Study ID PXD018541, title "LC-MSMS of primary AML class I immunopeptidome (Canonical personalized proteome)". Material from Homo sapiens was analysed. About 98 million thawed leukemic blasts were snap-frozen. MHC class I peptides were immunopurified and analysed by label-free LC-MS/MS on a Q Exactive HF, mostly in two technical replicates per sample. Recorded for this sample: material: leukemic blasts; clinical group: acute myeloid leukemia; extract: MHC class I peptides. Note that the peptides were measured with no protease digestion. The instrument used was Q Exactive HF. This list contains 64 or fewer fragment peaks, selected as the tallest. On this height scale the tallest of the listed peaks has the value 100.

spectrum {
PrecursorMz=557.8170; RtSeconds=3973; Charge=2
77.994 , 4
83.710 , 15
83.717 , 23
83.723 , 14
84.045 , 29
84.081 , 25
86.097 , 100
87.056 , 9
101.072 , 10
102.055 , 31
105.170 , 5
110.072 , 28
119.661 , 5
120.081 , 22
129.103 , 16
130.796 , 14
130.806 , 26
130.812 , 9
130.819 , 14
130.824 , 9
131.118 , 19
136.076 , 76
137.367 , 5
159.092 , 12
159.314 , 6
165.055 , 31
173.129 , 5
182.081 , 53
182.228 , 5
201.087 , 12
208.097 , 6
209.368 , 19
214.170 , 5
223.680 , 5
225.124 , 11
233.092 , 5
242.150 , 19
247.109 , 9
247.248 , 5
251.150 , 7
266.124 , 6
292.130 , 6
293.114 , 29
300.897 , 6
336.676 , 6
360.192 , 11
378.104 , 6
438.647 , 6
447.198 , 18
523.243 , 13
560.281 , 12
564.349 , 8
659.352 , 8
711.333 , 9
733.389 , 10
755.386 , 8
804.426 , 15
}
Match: LQTLVLHQY
Assignment confidence: 99%
PTMs: none; Calculated monoisotopic mass: 1113.6182 Da; Error: +1.1 ppm; Bond coverage: 5 of 8; Protein: Multidrug resistance-associated protein 1 (ABCC1, P33527); Organism: Homo sapiens
Assignments: Q-NH3 immonium = 84.045, L/I immonium = 86.097, Q immonium = 101.072, H immonium = 110.072, Y immonium = 136.076, y(1) = 182.081, b(2)-NH3 = 225.124, b(2) = 242.150, y(2)-H2O = 292.130, y(2)-NH3 = 293.114, y(3) = 447.198, y(4) = 560.281, y(5) = 659.352